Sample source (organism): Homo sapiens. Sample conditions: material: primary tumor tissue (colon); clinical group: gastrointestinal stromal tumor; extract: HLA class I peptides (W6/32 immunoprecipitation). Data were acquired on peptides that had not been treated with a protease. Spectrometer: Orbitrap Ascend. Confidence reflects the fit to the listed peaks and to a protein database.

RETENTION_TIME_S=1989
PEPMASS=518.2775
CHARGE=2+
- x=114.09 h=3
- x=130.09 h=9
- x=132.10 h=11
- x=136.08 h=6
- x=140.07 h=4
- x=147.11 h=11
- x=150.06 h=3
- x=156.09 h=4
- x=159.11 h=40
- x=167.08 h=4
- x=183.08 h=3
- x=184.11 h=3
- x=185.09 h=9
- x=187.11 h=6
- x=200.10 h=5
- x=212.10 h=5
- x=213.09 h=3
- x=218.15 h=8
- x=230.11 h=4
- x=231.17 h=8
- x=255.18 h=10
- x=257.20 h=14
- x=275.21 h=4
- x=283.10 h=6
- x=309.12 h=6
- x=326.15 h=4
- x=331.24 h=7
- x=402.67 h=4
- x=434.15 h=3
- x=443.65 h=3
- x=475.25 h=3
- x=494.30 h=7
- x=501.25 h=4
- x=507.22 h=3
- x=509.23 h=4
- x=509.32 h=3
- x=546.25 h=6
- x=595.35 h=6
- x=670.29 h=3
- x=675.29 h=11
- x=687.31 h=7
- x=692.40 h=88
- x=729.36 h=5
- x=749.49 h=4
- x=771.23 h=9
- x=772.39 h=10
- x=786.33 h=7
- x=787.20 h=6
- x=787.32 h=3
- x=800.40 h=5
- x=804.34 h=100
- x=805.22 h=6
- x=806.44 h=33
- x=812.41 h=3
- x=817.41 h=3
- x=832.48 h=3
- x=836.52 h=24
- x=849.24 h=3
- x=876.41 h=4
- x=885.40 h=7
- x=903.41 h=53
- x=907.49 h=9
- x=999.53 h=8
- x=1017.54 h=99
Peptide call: QTNPTYLAK
ID confidence: very strong, 99%
Other possibilities: none in contention
Modifications: none
Monoisotopic mass: 1034.5397 Da
Share of listed intensity explained: 28%
Cleavages seen: 8 of 8
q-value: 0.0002
Stretches of unproven order: none
Fragment annotation: {"y1+": 147.11, "y2+": 218.15, "y3+": 331.24, "y4+": 494.30, "y5+": 595.35, "y6+": 692.40, "y7+": 806.44, "y8+": 907.49, "b2+": 230.11, "y1-NH3+": 130.09, "b2-H2O+": 212.10, "b2-NH3+": 213.09, "b3-H2O+": 326.15, "b6-H2O+": 687.31, "b7-H2O+": 800.40, "internal PTYL": 475.25, "imm(Y)": 136.08}